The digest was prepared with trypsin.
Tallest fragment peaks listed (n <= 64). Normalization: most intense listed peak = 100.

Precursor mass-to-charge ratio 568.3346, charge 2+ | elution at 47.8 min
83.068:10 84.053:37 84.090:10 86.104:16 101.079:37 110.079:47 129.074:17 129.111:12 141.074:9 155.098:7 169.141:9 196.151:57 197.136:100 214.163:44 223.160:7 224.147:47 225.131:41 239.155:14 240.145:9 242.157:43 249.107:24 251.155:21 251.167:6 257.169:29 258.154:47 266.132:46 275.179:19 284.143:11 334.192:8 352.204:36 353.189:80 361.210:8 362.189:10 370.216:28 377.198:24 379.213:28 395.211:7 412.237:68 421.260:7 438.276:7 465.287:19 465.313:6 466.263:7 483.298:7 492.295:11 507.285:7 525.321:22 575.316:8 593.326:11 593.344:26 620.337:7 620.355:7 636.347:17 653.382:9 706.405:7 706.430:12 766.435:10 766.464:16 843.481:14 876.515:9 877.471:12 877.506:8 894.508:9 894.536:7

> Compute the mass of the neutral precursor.
Multiplying (m/z − 1.00728) by 2 gives a neutral mass of 1134.655 Da.

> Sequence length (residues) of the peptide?
Residue count: 9.

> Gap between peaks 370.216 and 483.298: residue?
Here the gap is 113.082, a match for leucine or isoleucine (L/I) with its residue mass of 113.084.

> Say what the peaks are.
225.131 b2-17; 242.157 b2; 275.179 y2; 352.204 b3-18; 353.189 b3-17; 370.216 b3; 379.213 int QIH; 395.211 y3-17; 412.237 y3; 465.287 b4-18; 466.263 b4-17; 483.298 b4; 525.321 y4; 593.344 b5-18; 636.347 y5-17; 653.382 y5; 706.430 b6-18; 766.464 y6; 843.481 b7-18; 877.506 y7-17; 894.508 y7

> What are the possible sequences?
QLQLQIHQK
Match probability: 99%